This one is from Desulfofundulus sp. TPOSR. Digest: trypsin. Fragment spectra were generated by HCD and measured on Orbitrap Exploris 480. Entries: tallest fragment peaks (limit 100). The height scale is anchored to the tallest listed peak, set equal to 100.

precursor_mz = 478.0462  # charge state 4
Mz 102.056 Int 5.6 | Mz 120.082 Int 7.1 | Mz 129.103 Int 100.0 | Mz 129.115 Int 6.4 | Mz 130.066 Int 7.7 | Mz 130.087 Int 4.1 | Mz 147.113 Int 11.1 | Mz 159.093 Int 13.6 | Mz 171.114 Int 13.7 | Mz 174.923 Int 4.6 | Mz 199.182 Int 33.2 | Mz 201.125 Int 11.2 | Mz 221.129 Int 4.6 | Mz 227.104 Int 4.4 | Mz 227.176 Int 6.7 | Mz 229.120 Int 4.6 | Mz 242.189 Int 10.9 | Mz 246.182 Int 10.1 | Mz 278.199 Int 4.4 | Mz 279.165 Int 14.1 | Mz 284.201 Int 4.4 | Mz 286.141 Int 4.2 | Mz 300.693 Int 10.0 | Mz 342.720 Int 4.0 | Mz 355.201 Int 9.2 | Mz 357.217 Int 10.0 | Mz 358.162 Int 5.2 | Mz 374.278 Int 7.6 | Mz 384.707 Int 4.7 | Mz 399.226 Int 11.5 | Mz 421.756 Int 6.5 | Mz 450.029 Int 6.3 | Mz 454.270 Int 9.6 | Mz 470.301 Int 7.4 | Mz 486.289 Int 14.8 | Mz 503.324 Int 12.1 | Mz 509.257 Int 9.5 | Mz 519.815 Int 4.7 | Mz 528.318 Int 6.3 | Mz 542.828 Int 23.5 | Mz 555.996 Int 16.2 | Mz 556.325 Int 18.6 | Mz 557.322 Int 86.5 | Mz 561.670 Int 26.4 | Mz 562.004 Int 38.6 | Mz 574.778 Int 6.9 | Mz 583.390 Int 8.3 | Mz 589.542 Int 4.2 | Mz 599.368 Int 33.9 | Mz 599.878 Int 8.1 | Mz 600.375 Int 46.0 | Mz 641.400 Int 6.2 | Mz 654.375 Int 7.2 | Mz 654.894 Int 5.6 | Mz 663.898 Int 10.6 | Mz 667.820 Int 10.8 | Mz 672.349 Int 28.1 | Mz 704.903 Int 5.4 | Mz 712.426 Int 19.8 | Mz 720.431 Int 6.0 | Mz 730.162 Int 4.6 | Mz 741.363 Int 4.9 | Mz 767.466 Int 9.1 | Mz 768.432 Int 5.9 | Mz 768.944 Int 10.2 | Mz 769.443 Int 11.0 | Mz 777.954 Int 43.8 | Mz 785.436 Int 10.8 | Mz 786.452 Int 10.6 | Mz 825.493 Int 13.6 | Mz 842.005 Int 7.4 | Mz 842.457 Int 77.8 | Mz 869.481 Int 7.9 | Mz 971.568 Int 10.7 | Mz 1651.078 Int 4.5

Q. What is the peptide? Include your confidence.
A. LLKDLELLKGWPEKVK
Probability correct: 0.99

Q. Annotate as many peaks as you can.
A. 102.06 imm E | 129.10 y1-H2O | 130.09 y1-NH3 | 147.11 y1 | 159.09 imm W | 199.18 a2 | 227.18 b2 | 246.18 y2 | 300.69 y5^2 | 355.20 internal PEK | 357.22 internal LKD | 358.16 internal DLE | 374.28 y3 | 454.27 internal PEKV | 470.30 b4 | 486.29 y8^2 | 503.32 y4 | 542.83 y9^2 | 561.67 y14^3 | 562.00 y14^3 iso1 | 583.39 b5 | 599.37 y10^2 | 600.38 y5 | 654.89 y11-H2O^2 | 663.90 y11^2 | 712.43 b6 | 720.43 y12^2 | 768.43 b13^2 | 768.94 y13-H2O^2 | 769.44 y13-NH3^2 | 777.95 y13^2 | 786.45 y6 | 825.49 b7 | 842.01 y14^2 | 971.57 y8
Probably co-isolated: IGLDPVWR, 2+, precursor 478.27. Ions: 171.11 b2 | 284.20 b3 | 399.23 b4 | 557.32 y4 | 672.35 y5 | 785.44 y6 | 842.46 y7